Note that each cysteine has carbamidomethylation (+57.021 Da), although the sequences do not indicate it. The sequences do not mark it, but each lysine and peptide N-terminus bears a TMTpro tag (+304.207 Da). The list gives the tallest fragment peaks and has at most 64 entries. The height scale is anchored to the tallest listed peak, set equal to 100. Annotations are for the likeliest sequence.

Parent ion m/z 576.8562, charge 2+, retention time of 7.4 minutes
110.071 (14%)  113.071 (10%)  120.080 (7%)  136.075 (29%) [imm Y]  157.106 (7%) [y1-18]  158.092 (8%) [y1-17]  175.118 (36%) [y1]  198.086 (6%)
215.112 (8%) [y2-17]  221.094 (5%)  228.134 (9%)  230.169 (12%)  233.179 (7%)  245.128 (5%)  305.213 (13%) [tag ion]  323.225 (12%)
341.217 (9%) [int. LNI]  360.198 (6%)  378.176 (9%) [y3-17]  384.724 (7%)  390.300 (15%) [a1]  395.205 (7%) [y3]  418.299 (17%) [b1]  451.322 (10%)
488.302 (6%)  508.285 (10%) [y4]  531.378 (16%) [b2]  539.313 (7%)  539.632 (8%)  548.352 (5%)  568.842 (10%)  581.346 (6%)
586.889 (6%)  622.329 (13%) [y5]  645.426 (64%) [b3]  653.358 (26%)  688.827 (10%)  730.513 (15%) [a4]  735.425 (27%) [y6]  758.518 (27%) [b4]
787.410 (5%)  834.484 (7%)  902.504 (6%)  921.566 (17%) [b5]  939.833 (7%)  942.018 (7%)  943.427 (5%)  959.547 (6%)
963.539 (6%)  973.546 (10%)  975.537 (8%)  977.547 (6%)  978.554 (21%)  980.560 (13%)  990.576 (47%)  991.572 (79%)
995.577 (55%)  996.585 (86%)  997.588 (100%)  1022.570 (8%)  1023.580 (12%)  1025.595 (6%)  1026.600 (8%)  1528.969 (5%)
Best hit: LLNIYGR (confidence 0.99)
Modified residues: only the fixed ones
Chemical formula: C47[13C]7H90N12[15N]2O13
Calculated monoisotopic mass: 1151.6987 Da
Precursor mass error: -0.8 ppm
Intensity explained: 33%
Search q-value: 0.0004
Organism: Homo sapiens

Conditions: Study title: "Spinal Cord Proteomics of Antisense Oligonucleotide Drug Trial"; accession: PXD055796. Sample: Homo sapiens. Experimental condition: run type: fraction series; material: spinal cord tissue; extract: high-pH reversed-phase peptide fraction; fraction: 28. Protease: trypsin. For these measurements the instrument was Orbitrap Astral and fragmentation was done by HCD.